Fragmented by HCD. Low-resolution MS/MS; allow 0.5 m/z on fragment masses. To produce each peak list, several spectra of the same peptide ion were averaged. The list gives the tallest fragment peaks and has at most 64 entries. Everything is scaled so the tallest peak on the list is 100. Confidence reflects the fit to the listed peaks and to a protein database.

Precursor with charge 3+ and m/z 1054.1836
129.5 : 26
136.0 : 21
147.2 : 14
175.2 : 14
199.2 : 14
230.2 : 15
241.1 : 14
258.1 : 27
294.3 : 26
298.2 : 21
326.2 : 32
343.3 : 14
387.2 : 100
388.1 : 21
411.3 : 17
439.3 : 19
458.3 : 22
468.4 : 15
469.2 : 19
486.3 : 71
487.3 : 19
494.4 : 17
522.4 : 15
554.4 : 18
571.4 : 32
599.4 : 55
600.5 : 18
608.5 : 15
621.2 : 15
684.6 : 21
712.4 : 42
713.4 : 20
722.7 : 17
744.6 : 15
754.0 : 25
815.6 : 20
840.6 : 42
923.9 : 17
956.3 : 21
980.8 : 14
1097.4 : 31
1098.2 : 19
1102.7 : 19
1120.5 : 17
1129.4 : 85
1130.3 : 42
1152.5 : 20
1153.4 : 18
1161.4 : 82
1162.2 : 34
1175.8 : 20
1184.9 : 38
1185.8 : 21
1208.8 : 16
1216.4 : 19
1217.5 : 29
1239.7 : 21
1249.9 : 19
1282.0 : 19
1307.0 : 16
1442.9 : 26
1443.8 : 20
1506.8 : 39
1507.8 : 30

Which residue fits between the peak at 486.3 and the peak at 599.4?
The spacing of 113.1 matches leucine or isoleucine (L/I), whose residue mass is 113.1.

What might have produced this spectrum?
C[Carbamidomethyl]PEVLLQPSLIGM[Oxidation]EAPGIHETTYNSIM[Oxidation]K
Certainty: firm

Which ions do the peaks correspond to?
147.2 = y_1 | 294.3 = y_2 | 494.4 = y_4 | 608.5 = y_5 | 1102.7 = y_9 | 1239.7 = y_10 | 1506.8 = y_13 | 754.0 = y_13++ | 956.3 = y_17++ | 1161.4 = y_21++ | 1282.0 = y_23++ | 258.1 = b_2 | 387.2 = b_3 | 486.3 = b_4 | 599.4 = b_5 | 712.4 = b_6 | 840.6 = b_7 | 1216.4 = y_22-H2O++ | 468.4 = b_4-H2O | 230.2 = a_2 | 458.3 = a_4 | 571.4 = a_5 | 388.1 = b_3 isotope | 487.3 = b_4 isotope | 600.5 = b_5 isotope | 713.4 = b_6 isotope

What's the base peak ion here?
m/z 387.2 corresponds to b_3, i.e. the first 3 residues (CPE), charge 1+.

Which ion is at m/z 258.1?
m/z 258.1 = b_2; the first 2 residues (CP), charge 1+.